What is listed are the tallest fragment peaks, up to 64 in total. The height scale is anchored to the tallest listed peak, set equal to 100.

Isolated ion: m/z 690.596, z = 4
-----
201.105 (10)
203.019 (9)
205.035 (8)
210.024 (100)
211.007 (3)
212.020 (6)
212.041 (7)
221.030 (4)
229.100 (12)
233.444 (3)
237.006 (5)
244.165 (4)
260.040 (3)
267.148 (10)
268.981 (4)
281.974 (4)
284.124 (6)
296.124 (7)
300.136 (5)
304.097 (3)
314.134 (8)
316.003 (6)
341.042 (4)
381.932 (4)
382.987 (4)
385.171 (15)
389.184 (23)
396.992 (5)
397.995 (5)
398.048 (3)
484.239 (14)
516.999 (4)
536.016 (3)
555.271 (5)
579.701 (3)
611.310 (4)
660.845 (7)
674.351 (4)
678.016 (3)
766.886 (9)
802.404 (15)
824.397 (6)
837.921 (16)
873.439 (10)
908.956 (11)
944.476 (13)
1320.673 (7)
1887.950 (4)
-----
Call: KAVEIHHGWYVPDAAAAAPSEAVPMAA [90%]
Chemical formula: C125H187N33O36S; Monoisotopic mass: 2758.3537 Da; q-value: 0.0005; Precursor neutral mass: 2758.355 Da; Stretches of unproven order: K1-Y10, P12-D13, P19-V23, P24-A27
What each peak is: int(PDA) = 284.124, int(PSE-H2O) = 296.124, int(PMA) = 300.136, int(PSE) = 314.134, int(APSE) = 385.171, y4+ = 389.184, int(PSEAV) = 484.239, b10++ = 611.310, b11++ = 660.845, b13++ = 766.886, b14++ = 802.404, b15++ = 837.921, b16++ = 873.439, b17++ = 908.956, b18++ = 944.476, b11+ = 1320.673, b18+ = 1887.950

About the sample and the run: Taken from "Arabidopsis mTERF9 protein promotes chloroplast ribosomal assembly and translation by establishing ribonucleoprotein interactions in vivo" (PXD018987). Organism: Arabidopsis thaliana. Peptides were generated by digestion with trypsin. The experiment used Q Exactive as its mass spectrometer.